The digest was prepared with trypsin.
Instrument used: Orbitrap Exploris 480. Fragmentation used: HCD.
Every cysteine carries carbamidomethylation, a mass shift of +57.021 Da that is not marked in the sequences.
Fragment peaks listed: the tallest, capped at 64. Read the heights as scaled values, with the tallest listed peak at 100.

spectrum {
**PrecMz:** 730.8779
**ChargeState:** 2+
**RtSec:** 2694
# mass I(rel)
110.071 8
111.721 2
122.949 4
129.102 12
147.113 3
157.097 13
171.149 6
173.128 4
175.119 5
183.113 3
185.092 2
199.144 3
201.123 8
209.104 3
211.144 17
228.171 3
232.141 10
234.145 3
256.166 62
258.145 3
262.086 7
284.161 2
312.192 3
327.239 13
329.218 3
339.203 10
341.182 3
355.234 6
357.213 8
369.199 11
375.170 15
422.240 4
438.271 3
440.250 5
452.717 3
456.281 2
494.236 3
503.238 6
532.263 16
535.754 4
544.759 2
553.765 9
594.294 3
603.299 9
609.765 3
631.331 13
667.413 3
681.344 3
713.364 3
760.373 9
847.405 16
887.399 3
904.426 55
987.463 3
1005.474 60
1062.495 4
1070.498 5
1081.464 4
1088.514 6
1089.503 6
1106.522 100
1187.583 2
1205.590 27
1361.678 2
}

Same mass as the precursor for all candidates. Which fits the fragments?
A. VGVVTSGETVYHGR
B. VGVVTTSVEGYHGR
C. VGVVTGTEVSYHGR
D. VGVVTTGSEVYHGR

Which one? D, VGVVTTGSEVYHGR. Count of matched b and y ions: 17 for A, 18 for B, 17 for C and 21 for D.

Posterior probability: 99%
Interpreted peaks: 110.07 (H immonium); 129.10 (a2); 157.10 (b2); 171.15 (int. VV-CO); 173.13 (int. VT-CO); 175.12 (y1); 183.11 (int. VT-H2O); 199.14 (int. VV); 201.12 (int. VT); 228.17 (a3); 232.14 (y2); 256.17 (b3); 327.24 (a4); 355.23 (b4); 357.21 (int. GVVT); 369.20 (y3); 438.27 (b5-H2O); 452.72 (y8 2+); 456.28 (b5); 494.24 (y9-H2O 2+); 503.24 (y9 2+); 532.26 (y4); 544.76 (y10-H2O 2+); 553.77 (y10 2+); 594.29 (y11-H2O 2+); 603.30 (y11 2+); 631.33 (y5); 681.34 (y13 2+); 760.37 (y6); 847.41 (y7); 887.40 (y8-NH3); 904.43 (y8); 987.46 (y9-H2O); 1005.47 (y9); 1088.51 (y10-H2O); 1089.50 (y10-NH3); 1106.52 (y10); 1187.58 (y11-H2O); 1205.59 (y11); 1361.68 (y13)